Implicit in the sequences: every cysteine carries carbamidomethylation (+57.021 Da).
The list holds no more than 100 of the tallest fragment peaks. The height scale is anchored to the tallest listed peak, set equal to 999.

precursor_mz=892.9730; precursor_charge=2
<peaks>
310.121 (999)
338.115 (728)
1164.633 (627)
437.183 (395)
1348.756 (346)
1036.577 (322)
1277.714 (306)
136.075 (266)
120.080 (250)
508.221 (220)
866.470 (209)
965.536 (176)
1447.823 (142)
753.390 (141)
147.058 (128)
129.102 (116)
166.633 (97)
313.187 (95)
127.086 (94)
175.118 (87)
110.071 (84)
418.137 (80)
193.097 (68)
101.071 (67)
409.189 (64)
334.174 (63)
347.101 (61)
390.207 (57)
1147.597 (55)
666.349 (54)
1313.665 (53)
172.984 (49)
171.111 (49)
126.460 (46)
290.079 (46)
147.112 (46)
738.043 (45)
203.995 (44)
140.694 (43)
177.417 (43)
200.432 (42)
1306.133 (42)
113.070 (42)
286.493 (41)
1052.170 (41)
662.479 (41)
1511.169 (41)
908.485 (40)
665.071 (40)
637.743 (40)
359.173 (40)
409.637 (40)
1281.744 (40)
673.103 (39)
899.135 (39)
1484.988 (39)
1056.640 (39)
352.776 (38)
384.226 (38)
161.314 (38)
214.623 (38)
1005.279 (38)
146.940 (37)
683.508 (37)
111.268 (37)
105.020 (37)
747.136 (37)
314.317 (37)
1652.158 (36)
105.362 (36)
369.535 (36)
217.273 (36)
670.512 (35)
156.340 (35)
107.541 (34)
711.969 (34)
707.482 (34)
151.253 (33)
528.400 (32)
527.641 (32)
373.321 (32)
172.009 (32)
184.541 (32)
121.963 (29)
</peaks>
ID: [+43.0058]-MYVAIQAVLSLYASGR - confident
Modified residues: carbamylation on the N-terminus | Molecular formula: C80H129N21O23S | Calculated monoisotopic mass: 1783.9291 Da | Mass error: +1.3 ppm | Share of listed intensity explained: 66% | Order not fixed by the main ion series: M1-Y2, L11-Y12, A13-G15
Identified fragments:
Imm-Q 101.071
Imm-Y 136.075
a1 147.058
int. VA 171.111
y1 175.118
a2 310.121
int. AIQ 313.187
int. YVA 334.174
b2 338.115
y4 390.207
a3 409.189
b3 437.183
b4 508.221
y6 666.349
y7 753.390
y8 866.470
y9 965.536
y10 1036.577
y11-NH3 1147.597
y11 1164.633
y12 1277.714
y13 1348.756
y14 1447.823

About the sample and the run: Material from Homo sapiens was analysed. Recorded for this sample: clinical group: histologically normal; time: adult; material: CD8+ T cells; extract: SDS-PAGE gel protein fractionation; method: gel fractionation, LTQ Orbitrap Velos; fraction: 35. Fragmentation technique: HCD.